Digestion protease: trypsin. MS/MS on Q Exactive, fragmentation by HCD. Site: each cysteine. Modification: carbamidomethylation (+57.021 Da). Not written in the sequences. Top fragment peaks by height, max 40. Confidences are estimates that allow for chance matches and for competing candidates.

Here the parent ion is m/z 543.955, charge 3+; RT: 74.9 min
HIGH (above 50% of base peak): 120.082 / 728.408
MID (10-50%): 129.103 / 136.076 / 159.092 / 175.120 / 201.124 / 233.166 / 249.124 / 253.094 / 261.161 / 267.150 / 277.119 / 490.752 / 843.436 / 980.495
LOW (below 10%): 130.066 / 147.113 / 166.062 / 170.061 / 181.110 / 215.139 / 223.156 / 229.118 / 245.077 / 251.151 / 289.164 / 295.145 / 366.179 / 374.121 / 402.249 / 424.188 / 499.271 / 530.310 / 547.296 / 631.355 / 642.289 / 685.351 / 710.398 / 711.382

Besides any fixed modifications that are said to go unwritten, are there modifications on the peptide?
Negative.

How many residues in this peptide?
The peptide has 13 residues.

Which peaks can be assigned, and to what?
175.120 -> y1 +R, 289.164 -> y2 +N, 402.249 -> y3 +I, 530.310 -> y4 +Q, 631.355 -> y5 +T, 728.408 -> y6 +P, 843.436 -> y7 +D, 980.495 -> y8 +H, 490.752 -> y8^2, 547.296 -> y9^2 +I, 685.351 -> y11^2 +FE, 261.161 -> b2 +LF, 710.398 -> y6-H2O, 711.382 -> y6-NH3, 233.166 -> a2, 223.156 -> int(IH-CO), 249.124 -> int(FE-CO), 251.151 -> int(IH), 253.094 -> int(HD), 267.150 -> int(FF-CO), 277.119 -> int(FE), 295.145 -> int(FF), 366.179 -> int(IHD), 424.188 -> int(FFE), 120.082 -> immonium F

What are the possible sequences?
1. LFFEIHDPTQINR (0.99)

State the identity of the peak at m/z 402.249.
m/z 402.249 is y3: the last 3 residues (INR), charge 1+.

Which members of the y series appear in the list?
y1, y2, y3, y4, y5, y6, y7, y8, y9 and y11.